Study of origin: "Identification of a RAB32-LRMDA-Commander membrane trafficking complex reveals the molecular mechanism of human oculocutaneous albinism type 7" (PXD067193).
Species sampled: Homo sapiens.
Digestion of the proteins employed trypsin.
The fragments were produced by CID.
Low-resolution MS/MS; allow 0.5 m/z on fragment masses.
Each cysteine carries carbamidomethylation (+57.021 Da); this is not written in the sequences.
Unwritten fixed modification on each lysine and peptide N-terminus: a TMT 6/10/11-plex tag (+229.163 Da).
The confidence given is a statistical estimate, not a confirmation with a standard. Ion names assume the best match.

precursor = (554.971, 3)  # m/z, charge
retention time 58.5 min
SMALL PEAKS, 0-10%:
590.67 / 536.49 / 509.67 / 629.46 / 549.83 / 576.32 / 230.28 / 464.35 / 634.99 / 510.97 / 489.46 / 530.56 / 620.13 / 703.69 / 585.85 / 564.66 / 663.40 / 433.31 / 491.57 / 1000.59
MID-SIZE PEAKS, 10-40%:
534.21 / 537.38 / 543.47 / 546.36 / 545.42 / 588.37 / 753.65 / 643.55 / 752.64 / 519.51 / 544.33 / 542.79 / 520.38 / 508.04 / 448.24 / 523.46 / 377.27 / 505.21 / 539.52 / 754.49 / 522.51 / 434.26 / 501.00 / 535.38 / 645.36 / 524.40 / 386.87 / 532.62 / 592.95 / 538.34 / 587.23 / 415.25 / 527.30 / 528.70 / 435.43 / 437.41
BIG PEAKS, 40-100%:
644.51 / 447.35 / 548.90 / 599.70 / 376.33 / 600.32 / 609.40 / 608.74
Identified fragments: 644.51 b11(2+), 447.35 y2, 376.33 y1, 608.74 b10(2+), 588.37 b4, 448.24 y2+i, 377.27 y1+i, 501.00 b8(2+), 386.87 b6(2+), 576.32 y3, 663.40 y4, 1000.59 b8
Rank 1: EAGTPSLDSEAK, 0.99
PTMs: only the fixed ones; Chemical formula: C65[13C]8H121N15[15N]2O26; Share of listed intensity explained: 29%; Backbone bonds with an ion: 6 of 11; Measured neutral mass: 1661.891 Da; Order not shown by the fragments: E1-T4, P5-S6, L7-D8